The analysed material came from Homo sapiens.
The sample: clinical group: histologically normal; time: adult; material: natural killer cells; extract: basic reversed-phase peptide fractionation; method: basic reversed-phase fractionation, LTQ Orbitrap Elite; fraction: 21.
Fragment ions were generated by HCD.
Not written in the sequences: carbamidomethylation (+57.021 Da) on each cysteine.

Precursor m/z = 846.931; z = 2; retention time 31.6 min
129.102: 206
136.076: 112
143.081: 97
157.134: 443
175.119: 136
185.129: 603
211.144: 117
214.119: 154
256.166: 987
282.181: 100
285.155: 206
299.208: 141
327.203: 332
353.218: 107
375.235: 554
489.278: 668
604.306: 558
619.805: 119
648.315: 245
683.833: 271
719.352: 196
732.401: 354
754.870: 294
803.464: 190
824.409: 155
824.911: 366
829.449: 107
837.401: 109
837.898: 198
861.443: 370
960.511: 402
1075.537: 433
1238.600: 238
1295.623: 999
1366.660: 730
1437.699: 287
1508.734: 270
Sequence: ALAAAGYDVEKN[Deamidated]NSRI
Reliability: 75%
Also possible: ALAAAGYDVEKNN[Deamidated]SRI (25%)
Precursor neutral mass: 1691.847 Da
Ion assignments, assuming the first: 375.235 is y3 +SRI, 489.278 is y4 +N, 604.306 is y5 +N[Deamidated], 732.401 is y6 +K, 861.443 is y7 +E, 960.511 is y8 +V, 1075.537 is y9 +D, 1238.600 is y10 +Y, 619.805 is y10^2, 1295.623 is y11 +G, 648.315 is y11^2, 1366.660 is y12 +A, 683.833 is y12^2, 1437.699 is y13 +A, 719.352 is y13^2, 1508.734 is y14 +A, 754.870 is y14^2, 185.129 is b2 +AL, 256.166 is b3 +A, 327.203 is b4 +A, 157.134 is a2, 299.208 is a4, 143.081 is internal AA, 214.119 is internal AAA, 136.076 is immonium Y